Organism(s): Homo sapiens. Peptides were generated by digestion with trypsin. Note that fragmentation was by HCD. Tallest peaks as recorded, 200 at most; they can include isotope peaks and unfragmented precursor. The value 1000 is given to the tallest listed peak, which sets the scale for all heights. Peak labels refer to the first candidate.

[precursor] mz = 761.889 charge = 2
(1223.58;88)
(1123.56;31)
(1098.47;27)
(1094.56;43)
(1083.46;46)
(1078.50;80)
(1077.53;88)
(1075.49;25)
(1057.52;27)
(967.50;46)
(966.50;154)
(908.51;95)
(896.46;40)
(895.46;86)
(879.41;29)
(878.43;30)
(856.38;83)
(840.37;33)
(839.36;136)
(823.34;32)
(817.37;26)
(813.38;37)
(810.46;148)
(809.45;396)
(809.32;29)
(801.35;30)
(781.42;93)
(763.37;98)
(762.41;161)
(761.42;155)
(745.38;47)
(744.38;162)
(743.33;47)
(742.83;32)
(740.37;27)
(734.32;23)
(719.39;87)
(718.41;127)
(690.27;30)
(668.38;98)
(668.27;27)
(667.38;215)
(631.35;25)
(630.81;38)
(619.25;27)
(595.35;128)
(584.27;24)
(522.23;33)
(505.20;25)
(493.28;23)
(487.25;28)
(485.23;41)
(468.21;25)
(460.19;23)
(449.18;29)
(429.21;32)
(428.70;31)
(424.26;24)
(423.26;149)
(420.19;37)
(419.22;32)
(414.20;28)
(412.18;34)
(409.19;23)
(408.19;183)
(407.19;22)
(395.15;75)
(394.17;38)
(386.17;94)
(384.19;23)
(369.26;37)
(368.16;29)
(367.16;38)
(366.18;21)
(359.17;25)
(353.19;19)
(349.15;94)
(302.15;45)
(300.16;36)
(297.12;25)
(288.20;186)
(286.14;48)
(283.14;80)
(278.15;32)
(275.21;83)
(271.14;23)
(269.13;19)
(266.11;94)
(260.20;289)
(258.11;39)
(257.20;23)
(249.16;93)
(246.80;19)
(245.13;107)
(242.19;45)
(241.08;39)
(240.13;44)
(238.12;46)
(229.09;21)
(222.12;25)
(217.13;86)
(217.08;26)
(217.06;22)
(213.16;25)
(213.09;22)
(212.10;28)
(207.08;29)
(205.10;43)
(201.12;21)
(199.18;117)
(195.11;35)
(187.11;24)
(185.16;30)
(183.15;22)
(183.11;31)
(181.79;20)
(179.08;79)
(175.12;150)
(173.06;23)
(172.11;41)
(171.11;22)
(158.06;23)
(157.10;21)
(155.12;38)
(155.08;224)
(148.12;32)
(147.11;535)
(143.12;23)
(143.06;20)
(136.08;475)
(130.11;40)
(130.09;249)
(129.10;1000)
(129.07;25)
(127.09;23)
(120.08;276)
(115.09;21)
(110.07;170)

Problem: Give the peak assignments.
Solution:
147.11 → y1 +K
260.20 → y2 +I
423.26 → y3 +Y
667.38 → y5 +PF
781.42 → y6 +N
895.46 → y7 +N
966.50 → y8 +A
1094.56 → y9 +Q
1223.58 → y10 +E
172.11 → b1 +(+43.01)-K
300.16 → b2 +Q
429.21 → b3 +E
856.38 → b7
428.70 → b7++
129.10 → y1-H2O
130.09 → y1-NH3
242.19 → y2-H2O
878.43 → y7-NH3
1077.53 → y9-NH3
283.14 → b2-NH3
412.18 → b3-NH3
839.36 → b7-NH3
420.19 → b7-NH3++
1083.46 → b9-NH3
359.17 → int(NPF)
368.16 → int(QEQ-H2O)
386.17 → int(QEQ)
408.19 → int(PFY)
120.08 → immonium F
136.08 → immonium Y
130.11 → y1-H2O iso1
148.12 → y1 iso1
409.19 → int(PFY) iso1
424.26 → y3 iso1
840.37 → b7-NH3 iso1
896.46 → y7 iso1

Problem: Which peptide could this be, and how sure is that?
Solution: (+43.01)-KQEQANNPFYIK, 99%

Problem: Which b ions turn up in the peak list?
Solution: b1, b2, b3 and b7.

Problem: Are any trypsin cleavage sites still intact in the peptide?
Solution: The missed-cleavage count is 1, with no cut after K1.

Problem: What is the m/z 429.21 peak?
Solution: Assignment for m/z 429.21: b3, i.e. the first 3 residues (KQE), charge 1+.